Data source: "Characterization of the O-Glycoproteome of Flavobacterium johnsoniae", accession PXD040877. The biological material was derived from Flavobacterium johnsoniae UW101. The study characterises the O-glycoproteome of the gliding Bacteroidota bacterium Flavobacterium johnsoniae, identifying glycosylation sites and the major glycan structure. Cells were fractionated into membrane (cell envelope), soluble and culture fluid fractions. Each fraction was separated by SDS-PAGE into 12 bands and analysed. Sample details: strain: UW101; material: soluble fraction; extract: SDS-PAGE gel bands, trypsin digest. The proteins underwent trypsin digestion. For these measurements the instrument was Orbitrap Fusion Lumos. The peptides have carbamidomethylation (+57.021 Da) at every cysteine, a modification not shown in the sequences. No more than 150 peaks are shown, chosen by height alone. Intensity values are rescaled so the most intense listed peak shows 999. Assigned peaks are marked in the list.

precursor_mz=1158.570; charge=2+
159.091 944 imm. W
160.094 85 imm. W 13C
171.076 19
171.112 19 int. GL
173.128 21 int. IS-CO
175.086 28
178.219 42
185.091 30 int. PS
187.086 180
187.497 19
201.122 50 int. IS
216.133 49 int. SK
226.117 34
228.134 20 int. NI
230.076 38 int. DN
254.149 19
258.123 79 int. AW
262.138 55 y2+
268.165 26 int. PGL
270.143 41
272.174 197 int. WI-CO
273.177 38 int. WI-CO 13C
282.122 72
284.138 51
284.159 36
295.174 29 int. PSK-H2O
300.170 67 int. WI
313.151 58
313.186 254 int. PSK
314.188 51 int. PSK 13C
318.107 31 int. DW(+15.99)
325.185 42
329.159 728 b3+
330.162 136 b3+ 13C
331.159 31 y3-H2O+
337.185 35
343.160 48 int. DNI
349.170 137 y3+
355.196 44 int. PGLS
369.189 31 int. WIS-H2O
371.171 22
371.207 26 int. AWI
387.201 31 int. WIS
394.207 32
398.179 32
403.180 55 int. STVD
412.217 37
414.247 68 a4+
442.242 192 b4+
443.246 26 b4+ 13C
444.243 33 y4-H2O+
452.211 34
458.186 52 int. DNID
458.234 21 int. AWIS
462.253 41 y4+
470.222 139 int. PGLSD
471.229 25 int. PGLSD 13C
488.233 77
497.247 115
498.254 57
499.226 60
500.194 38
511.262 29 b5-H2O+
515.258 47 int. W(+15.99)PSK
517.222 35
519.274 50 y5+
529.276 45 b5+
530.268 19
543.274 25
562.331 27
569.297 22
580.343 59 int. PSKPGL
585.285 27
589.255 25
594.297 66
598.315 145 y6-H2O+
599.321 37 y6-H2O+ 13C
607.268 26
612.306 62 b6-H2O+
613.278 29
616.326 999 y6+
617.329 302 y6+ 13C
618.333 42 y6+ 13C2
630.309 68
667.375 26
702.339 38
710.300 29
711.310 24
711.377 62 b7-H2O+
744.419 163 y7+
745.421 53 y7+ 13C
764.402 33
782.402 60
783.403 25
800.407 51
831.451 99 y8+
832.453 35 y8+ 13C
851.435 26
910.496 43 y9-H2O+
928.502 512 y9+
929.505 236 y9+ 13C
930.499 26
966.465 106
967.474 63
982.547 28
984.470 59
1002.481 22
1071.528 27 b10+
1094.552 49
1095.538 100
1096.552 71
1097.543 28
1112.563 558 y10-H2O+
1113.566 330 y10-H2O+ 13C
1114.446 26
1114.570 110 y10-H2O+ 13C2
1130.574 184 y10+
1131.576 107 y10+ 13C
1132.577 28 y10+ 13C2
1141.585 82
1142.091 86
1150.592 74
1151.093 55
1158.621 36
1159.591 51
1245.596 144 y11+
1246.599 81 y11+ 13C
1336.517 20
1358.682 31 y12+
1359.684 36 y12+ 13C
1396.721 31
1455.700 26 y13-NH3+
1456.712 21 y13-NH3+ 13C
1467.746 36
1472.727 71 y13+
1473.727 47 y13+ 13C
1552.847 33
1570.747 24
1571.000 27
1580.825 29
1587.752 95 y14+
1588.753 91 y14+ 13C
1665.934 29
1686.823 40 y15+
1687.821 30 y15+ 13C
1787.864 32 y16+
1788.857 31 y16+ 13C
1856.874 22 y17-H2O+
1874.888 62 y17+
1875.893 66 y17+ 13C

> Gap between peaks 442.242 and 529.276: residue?
The separation is 87.034, consistent with serine (S) at residue mass 87.032.

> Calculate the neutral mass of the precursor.
From (m/z − 1.00728) × 2 we get 2315.125 Da.

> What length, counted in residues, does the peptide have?
21 residues in total.

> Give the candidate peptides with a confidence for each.
AAWISTVDNIDW(+15.99)PSKPGLSDK
Reliability: 0.90
Alternatives: nothing close

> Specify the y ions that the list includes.
y2, y3, y4, y5, y6, y7, y8, y9, y10, y11, y12, y13, y14, y15, y16 and y17.